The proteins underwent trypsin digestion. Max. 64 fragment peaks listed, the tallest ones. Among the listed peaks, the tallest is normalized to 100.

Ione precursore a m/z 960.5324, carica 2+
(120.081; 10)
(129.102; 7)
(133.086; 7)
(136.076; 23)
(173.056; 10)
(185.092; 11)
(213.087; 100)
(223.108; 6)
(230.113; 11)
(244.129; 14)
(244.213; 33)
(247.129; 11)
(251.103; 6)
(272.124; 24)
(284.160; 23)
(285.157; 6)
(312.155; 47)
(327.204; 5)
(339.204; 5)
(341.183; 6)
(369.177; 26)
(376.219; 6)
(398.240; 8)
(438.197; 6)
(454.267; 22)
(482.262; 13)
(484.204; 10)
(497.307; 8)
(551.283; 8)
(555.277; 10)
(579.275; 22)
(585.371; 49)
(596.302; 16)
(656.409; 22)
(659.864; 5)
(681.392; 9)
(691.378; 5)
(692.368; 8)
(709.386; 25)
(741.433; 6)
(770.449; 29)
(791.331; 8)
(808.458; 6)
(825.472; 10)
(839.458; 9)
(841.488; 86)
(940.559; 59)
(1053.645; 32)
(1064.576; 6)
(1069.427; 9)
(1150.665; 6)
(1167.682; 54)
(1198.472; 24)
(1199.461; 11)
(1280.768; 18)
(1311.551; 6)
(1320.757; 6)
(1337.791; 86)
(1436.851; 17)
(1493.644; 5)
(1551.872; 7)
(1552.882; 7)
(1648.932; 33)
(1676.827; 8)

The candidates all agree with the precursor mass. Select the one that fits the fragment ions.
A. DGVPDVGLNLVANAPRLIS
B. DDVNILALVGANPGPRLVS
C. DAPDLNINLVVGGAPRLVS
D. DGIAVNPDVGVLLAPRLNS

Answer: A

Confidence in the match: confident, 99%
Marked peaks:
585.371 → y5
656.409 → y6
770.449 → y7
841.488 → y8
940.559 → y9
1053.645 → y10
1167.682 → y11
1280.768 → y12
1337.791 → y13
1436.851 → y14
1551.872 → y15
1648.932 → y16
173.056 → b2
272.124 → b3
369.177 → b4
484.204 → b5
1150.665 → y11-NH3
1320.757 → y13-NH3
244.129 → a3
341.183 → a4
185.092 → internal-PD-CO
213.087 → internal-PD
285.157 → internal-GLN
312.155 → internal-VPD
327.204 → internal-NLV
398.240 → internal-GLNL
482.262 → internal-PDVGL
596.302 → internal-PDVGLN
1552.882 → y15 13C